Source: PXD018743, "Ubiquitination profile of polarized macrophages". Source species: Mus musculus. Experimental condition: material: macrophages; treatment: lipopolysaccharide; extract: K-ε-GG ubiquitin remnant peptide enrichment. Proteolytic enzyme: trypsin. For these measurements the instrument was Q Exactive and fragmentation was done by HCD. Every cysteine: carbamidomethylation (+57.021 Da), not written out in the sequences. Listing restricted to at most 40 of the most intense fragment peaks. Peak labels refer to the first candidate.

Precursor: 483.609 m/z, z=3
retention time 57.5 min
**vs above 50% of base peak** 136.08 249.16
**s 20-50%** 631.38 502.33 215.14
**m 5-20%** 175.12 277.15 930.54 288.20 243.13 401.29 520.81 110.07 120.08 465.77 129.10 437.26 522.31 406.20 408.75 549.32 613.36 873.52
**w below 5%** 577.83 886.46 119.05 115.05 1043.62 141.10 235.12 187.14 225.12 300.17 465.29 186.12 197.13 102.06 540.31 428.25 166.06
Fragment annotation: {"y_1 +R": 175.12, "y_2 +L": 288.20, "y_3 +L": 401.29, "y_4 +T": 502.33, "y_5 +E": 631.38, "y_6 +K[+114.0429]": 873.52, "y_6 2+": 437.26, "y_7 +G": 930.54, "y_7 2+": 465.77, "y_8 +L": 1043.62, "y_8 2+": 522.31, "b_2 +YL": 277.15, "b_3 +E": 406.20, "y_5-H2O": 613.36, "y_6-H2O 2+": 428.25, "y_9-H2O 2+": 577.83, "a_2": 249.16, "internal TL-CO": 187.14, "internal TL-H2O": 197.13, "internal TL": 215.14, "internal LE-H2O": 225.12, "internal LE": 243.13, "internal GK[+114.0429]": 300.17, "immonium E": 102.06, "immonium Y": 136.08}
Matches:
1. YLELGK[+114.0429]ETLLR [high, 85%]
2. YLEIGK[+114.0429]ETLLR [very low, 10%]
I/L variants: identical fragment masses.
Elemental formula: C65H109N17O20 | Cleavages seen: 9 of 10 | Precursor neutral mass: 1447.805 Da | Order not shown by the fragments: Y1-L2